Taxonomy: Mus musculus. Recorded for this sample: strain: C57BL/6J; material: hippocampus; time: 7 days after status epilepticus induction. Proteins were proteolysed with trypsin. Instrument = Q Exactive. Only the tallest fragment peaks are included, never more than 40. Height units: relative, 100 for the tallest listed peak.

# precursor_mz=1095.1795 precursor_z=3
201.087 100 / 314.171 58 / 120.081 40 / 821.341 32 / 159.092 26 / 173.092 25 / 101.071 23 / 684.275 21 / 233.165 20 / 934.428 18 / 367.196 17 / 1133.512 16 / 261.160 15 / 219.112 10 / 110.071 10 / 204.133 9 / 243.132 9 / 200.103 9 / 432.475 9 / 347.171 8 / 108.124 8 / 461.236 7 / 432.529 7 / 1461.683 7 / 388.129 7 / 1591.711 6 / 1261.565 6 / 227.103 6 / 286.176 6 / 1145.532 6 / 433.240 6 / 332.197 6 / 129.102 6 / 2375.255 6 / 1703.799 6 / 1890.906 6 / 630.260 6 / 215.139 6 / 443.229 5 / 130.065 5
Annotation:
204.133: y2 +GK
367.196: y3 +Y
684.275: y6 +SDD
821.341: y7 +H
934.428: y8 +L
1133.512: y10 +AQ
1261.565: y11 +Q
1461.683: y13 +SL
1703.799: y15 +LE
1145.532: y20 2+
201.087: b2 +AE
314.171: b3 +L
461.236: b4 +F
129.102: y1-H2O
443.229: b4-H2O
173.092: a2
286.176: a3
433.240: a4
200.103: int. AQ
215.139: int. EL-CO
219.112: int. FA
233.165: int. LF-CO
243.132: int. EL
261.160: int. LF
332.197: int. LFA
347.171: int. FAQ
101.071: imm Q
110.071: imm H
120.081: imm F
159.092: imm W
Call: AELFAQSC[Carbamidomethyl]SALESWLESLQAQLHSDDYGK
Confidence: high
Runners-up: none
Modifications: carbamidomethylation on C8; Elemental formula: C143H215N37O50S; Mass error: +0.8 ppm; Cleavages seen: 13 of 28; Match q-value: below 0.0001; Organism: Mus musculus; Measured neutral mass: 3282.517 Da